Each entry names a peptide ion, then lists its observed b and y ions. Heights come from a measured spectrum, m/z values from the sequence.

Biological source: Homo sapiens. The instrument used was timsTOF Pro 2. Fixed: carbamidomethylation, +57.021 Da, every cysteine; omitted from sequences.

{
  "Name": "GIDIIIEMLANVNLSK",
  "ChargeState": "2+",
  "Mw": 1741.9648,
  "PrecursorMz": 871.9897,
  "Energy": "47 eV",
  "data": [[286.14, 66, "b3"], [399.22, 89, "b4"], [512.31, 70, "b5"], [625.39, 53, "b6"], [674.38, 83, "y6"], [745.42, 100, "y7"], [754.43, 98, "b7"], [858.50, 49, "y8"], [885.48, 99, "b8"], [989.54, 53, "y9"], [1069.60, 65, "b10"], [1118.59, 13, "y10"], [1231.67, 82, "y11"], [1282.71, 10, "b12"], [1344.76, 30, "y12"]]
}

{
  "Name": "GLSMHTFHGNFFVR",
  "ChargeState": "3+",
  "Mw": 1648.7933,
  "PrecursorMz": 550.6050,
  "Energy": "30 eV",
  "data": [[421.26, 35, "y3"], [456.21, 67, "b8^2+"], [484.72, 48, "b9^2+"], [512.26, 40, "y8^2+"], [562.79, 47, "y9^2+"], [568.32, 32, "y4"], [627.29, 33, "b6"], [631.31, 49, "y10^2+"], [682.37, 24, "y5"], [696.84, 52, "y11^2+"], [739.39, 87, "y6"], [740.35, 100, "y12^2+"], [876.45, 61, "y7"], [1023.52, 5, "y8"], [1124.56, 26, "y9"]]
}

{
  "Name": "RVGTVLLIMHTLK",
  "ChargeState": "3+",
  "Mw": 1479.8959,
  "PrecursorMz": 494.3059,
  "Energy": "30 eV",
  "data": [[414.25, 65, "b4"], [428.26, 53, "y7^2+"], [484.80, 67, "y8^2+"], [498.30, 100, "y4"], [513.31, 62, "b5"], [626.40, 77, "b6"], [629.34, 76, "y5"], [739.48, 46, "b7"], [742.43, 41, "y6"], [852.57, 34, "b8"], [855.51, 32, "y7"], [968.60, 33, "y8"], [983.61, 44, "b9"]]
}

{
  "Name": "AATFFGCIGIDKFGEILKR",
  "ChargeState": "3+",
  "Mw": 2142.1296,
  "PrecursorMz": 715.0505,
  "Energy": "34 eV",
  "data": [[244.13, 13, "b3"], [391.20, 18, "b4"], [495.81, 9, "y8^2+"], [538.27, 16, "b5"], [553.32, 14, "y9^2+"], [595.29, 11, "b6"], [609.86, 10, "y10^2+"], [638.37, 44, "y11^2+"], [694.92, 23, "y12^2+"], [755.32, 5, "b7"], [774.93, 29, "y13^2+"], [803.44, 96, "y14^2+"], [868.40, 8, "b8"], [876.98, 100, "y15^2+"], [950.51, 62, "y16^2+"], [990.61, 8, "y8"], [1001.03, 26, "y17^2+"], [1036.55, 3, "y18^2+"], [1038.51, 6, "b10"], [1105.64, 4, "y9"], [1218.72, 4, "y10"], [1275.74, 6, "y11"], [1388.83, 7, "y12"], [1548.86, 5, "y13"], [1605.88, 4, "y14"]]
}

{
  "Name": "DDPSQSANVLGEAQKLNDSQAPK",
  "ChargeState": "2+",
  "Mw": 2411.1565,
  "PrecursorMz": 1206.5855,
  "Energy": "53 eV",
  "data": [[244.17, 100, "y2"], [530.29, 21, "y5"], [759.36, 27, "y7"], [872.45, 31, "y8"], [914.39, 37, "b9"], [1027.47, 18, "b10"], [1128.60, 36, "y10"], [1385.70, 26, "y13"]]
}

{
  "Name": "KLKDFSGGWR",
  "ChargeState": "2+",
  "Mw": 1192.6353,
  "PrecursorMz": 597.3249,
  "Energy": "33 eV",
  "data": [[475.24, 62, "y4"], [485.31, 66, "b4"], [562.27, 60, "y5"], [709.34, 55, "y6"], [719.41, 26, "b6"], [824.37, 100, "y7"], [833.45, 62, "b8"], [952.46, 42, "y8"], [1019.53, 59, "b9"], [1065.55, 61, "y9"]]
}

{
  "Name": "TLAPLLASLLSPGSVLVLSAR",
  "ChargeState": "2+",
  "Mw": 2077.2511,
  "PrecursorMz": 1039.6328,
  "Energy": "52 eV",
  "data": [[446.27, 63, "y4"], [545.34, 100, "y5"], [609.40, 76, "b6"], [680.43, 24, "b7"], [767.47, 41, "b8"], [880.55, 98, "b9"], [901.55, 67, "y9"], [993.63, 57, "b10"], [998.60, 52, "y10"], [1085.63, 41, "y11"], [1198.72, 82, "y12"], [1469.87, 43, "y15"]]
}

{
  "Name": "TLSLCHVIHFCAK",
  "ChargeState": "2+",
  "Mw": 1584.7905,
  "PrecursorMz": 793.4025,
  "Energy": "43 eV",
  "data": [[378.18, 57, "y3"], [525.25, 26, "y4"], [575.29, 81, "b5"], [662.31, 95, "y5"], [712.34, 60, "b6"], [775.39, 82, "y6"], [811.41, 100, "b7"], [874.46, 62, "y7"], [924.50, 96, "b8"], [1011.52, 43, "y8"], [1061.56, 53, "b9"], [1171.55, 73, "y9"], [1208.62, 59, "b10"], [1284.63, 80, "y10"], [1371.67, 9, "y11"]]
}

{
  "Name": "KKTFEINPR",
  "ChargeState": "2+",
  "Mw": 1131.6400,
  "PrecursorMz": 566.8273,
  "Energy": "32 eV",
  "data": [[499.30, 56, "y4"], [628.34, 45, "y5"], [634.36, 46, "b5"], [747.44, 33, "b6"], [775.41, 100, "y6"], [861.48, 36, "b7"], [876.46, 23, "y7"], [1004.55, 47, "y8"]]
}

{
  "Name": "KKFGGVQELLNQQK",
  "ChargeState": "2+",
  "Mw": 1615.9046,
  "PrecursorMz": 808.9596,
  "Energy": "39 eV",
  "data": [[275.17, 69, "y2"], [403.23, 82, "y3"], [517.27, 62, "y4"], [630.36, 33, "y5"], [743.44, 28, "y6"], [872.48, 33, "y7"], [987.56, 27, "b9"], [1100.65, 41, "b10"], [1213.65, 100, "y11"], [1214.69, 45, "b11"]]
}

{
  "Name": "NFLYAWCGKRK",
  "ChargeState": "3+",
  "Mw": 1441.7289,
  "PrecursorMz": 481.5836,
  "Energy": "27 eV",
  "data": [[262.12, 18, "b2"], [375.20, 47, "b3"], [417.72, 25, "y6^2+"], [431.31, 32, "y3"], [453.24, 34, "y7^2+"], [488.33, 20, "y4"], [534.77, 100, "y8^2+"], [538.27, 16, "b4"], [591.32, 42, "y9^2+"], [648.36, 31, "y5"], [664.85, 30, "y10^2+"], [834.44, 23, "y6"], [905.48, 37, "y7"], [1068.54, 20, "y8"]]
}

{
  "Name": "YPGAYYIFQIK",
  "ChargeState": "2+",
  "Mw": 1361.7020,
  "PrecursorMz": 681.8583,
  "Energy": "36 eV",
  "data": [[388.26, 100, "y3"], [389.18, 73, "b4"], [535.32, 57, "y4"], [552.25, 53, "b5"], [648.41, 73, "y5"], [715.31, 27, "b6"], [811.47, 69, "y6"], [828.39, 71, "b7"], [974.53, 42, "y7"], [1045.57, 69, "y8"], [1102.59, 45, "y9"], [1103.52, 25, "b9"], [1199.65, 20, "y10"]]
}

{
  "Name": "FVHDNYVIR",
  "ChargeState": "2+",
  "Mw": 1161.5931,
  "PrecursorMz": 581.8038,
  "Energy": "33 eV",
  "data": [[384.20, 11, "b3"], [387.27, 25, "y3"], [499.23, 59, "b4"], [550.33, 32, "y4"], [664.38, 46, "y5"], [776.34, 39, "b6"], [779.40, 100, "y6"], [875.40, 15, "b7"], [916.46, 46, "y7"], [988.49, 31, "b8"], [1015.53, 43, "y8"]]
}